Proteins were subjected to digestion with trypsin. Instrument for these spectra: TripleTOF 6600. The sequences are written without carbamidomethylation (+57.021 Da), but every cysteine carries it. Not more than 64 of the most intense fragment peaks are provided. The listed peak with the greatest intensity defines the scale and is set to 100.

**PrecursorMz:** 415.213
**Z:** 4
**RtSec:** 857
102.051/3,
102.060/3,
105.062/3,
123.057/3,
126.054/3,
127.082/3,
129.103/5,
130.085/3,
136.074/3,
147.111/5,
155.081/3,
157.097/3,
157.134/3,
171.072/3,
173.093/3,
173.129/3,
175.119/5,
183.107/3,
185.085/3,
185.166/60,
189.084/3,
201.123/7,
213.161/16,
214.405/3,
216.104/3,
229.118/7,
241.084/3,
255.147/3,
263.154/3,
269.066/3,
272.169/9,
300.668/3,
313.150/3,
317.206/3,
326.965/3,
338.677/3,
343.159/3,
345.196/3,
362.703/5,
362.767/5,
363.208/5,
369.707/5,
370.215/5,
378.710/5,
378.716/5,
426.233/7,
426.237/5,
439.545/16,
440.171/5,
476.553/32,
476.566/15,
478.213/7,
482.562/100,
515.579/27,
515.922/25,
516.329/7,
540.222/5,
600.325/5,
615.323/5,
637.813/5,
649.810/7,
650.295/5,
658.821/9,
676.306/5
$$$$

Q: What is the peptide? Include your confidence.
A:
1. LVESQETDRGDRPR 0.99

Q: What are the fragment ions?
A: 482.562 is y12^3, 185.166 is a2, 515.579 is y13^3, 515.922 is y13^3 13C, 213.161 is b2, 439.545 is y11^3, 272.169 is y2, 658.821 is y11^2, 201.123 is internal VE-CO, 229.118 is internal VE, 649.810 is y11-H2O^2, 175.119 is y1, 369.707 is y6-H2O^2, 378.716 is y6^2, 600.325 is y5, 650.295 is y11-NH3^2, 255.147 is y2-NH3, 263.154 is y4-H2O^2, 300.668 is y5^2

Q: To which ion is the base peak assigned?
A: m/z 482.562 is y12^3: the last 12 residues (ESQETDRGDRPR), charge 3+.

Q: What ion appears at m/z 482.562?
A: The signal at m/z 482.562 corresponds to y12^3, namely the last 12 residues (ESQETDRGDRPR), charge 3+.

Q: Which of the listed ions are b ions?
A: b2.

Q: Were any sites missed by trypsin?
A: Total missed: 1 (after R9).